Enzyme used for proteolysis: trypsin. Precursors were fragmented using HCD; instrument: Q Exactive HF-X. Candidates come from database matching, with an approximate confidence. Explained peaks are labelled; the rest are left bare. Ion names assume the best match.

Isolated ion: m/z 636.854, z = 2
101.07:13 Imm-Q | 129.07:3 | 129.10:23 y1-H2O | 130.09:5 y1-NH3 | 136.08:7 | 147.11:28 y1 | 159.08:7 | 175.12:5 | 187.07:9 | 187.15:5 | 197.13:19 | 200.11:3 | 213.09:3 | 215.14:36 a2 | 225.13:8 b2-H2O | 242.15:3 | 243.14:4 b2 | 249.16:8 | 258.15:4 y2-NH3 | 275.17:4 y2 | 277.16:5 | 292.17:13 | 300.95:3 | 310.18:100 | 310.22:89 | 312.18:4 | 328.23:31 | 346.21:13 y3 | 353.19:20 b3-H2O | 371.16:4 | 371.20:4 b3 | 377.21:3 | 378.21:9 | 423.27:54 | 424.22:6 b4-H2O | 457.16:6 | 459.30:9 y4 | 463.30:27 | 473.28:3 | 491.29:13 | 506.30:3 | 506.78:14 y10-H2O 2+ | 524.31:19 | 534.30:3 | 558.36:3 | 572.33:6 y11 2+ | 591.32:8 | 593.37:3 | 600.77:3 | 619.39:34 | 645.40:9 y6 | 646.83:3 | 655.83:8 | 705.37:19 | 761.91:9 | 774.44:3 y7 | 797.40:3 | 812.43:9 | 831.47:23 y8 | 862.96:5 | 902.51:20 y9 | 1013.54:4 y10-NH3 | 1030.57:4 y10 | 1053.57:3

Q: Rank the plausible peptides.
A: ELQAGESVIAQK
Probability: 0.99
Lower-ranked matches: none

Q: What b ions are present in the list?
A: b2 and b3.

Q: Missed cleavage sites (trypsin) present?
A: None.

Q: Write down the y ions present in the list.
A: y1, y2, y3, y4, y6, y7, y8, y9, y10 and y11.

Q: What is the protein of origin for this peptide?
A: TIGR00266 family protein (RAK27_00865, A0AAW9K1D8, Carnobacterium maltaromaticum), residues 87 to 98.